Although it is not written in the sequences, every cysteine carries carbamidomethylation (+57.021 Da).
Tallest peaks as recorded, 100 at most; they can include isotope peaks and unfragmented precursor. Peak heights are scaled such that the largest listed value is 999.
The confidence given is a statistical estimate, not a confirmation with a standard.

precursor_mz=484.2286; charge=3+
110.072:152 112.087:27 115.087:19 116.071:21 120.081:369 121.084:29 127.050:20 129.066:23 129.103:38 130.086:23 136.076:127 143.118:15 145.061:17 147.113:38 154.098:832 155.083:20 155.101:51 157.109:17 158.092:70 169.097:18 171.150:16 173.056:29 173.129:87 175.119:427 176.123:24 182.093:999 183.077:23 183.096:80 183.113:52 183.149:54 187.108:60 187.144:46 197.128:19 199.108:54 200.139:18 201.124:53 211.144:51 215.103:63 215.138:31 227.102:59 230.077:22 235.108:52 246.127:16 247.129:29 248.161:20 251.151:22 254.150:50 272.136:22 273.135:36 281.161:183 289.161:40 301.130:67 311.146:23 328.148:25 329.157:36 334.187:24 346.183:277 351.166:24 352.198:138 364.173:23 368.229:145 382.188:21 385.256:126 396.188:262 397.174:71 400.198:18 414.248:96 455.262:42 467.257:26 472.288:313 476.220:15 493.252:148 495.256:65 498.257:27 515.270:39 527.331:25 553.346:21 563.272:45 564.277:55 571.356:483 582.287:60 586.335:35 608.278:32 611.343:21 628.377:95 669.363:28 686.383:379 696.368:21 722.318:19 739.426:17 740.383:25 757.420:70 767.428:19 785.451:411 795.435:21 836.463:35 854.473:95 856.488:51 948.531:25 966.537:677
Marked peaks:
* 110.072 = Imm-H
* 112.087 = Imm-R-NH3
* 120.081 = Imm-F
* 121.084 = Imm-F M+1
* 136.076 = Imm-Y
* 157.109 = y(1)-H2O
* 158.092 = y(1)-NH3
* 175.119 = y(1)
* 176.123 = y(1) M+1
* 187.144 = a(2)
* 197.128 = b(2)-H2O
* 215.138 = b(2)
* 230.077 = int(DGG)
* 247.129 = y(4)++
* 272.136 = y(2)-NH3
* 289.161 = y(2)
* 329.157 = y(3)-NH3
* 334.187 = b(3)-H2O
* 346.183 = y(3)
* 352.198 = b(3)
* 400.198 = int(HYV)
* 476.220 = y(4)-NH3
* 493.252 = y(4)
* 608.278 = y(5)
* 722.318 = y(7)
Candidate peptides: {"TIHYVDGGDFGNR": 0.99}
Elemental formula: C63H91N19O21
Calculated monoisotopic mass: 1449.6637 Da
Mass error: +0.2 ppm
Backbone bonds with an ion: 8 of 12
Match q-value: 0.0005
Precursor neutral mass: 1449.664 Da

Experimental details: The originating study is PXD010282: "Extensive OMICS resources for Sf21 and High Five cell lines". Organisms in this study: Spodoptera frugiperda and Trichoplusia ni. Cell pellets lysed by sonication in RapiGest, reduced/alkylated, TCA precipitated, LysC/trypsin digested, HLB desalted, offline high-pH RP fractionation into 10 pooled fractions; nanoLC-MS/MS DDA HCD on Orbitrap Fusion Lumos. Sample details: strain: Sf21; material: cells; extract: tryptic peptides, high pH reversed-phase prefractionated; method: MaxQuant Andromeda peak list, HCD FTMS. Proteins were digested with trypsin. Fragment m/z values are singly charged equivalents where a charge could be assigned, and as recorded otherwise.